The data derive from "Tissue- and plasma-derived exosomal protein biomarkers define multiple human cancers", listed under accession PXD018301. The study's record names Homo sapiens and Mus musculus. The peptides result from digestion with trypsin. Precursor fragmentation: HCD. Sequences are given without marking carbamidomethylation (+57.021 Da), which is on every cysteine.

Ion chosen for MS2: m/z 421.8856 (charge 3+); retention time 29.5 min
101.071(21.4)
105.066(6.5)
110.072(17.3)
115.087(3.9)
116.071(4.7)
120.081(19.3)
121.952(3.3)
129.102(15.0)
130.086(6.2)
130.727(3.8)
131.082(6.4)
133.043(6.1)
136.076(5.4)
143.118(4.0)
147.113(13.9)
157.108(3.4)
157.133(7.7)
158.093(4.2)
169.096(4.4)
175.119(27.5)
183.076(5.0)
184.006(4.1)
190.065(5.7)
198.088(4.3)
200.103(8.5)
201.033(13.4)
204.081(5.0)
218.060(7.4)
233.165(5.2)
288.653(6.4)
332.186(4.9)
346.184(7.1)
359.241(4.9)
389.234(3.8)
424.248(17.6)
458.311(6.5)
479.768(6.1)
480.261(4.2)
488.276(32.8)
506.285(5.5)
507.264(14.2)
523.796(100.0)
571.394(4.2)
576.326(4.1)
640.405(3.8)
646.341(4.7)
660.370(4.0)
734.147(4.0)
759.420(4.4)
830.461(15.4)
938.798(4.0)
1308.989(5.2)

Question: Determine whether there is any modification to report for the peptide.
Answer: No modifications to list.

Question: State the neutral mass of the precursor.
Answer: It is 1262.635 Da, since (m/z − 1.00728) × 3 gives that value.

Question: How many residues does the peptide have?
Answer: 12 amino acid residues.

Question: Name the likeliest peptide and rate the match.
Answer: GCAQALRGFGAR
How sure: 99%
Other candidates: none

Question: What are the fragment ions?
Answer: 175.119 [y1]; 507.264 [y5]; 332.186 [y6^2]; 424.248 [y8^2]; 488.276 [y9^2]; 523.796 [y10^2]; 218.060 [b2]; 157.108 [y1-18]; 158.093 [y1-17]; 646.341 [y6-17]; 759.420 [y7-17]; 830.461 [y8-17]; 479.768 [y9-17^2]; 190.065 [a2]; 200.103 [internal AQ]; 101.071 [imm Q]; 120.081 [imm F]; 133.043 [imm C(cam)]

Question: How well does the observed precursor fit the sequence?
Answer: The expected m/z is 421.8840, making the error +3.8 ppm.

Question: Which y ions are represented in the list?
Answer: y1, y5, y6, y8, y9 and y10.

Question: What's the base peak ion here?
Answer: m/z 523.796 is due to y10^2, that is, the last 10 residues (AQALRGFGAR), charge 2+.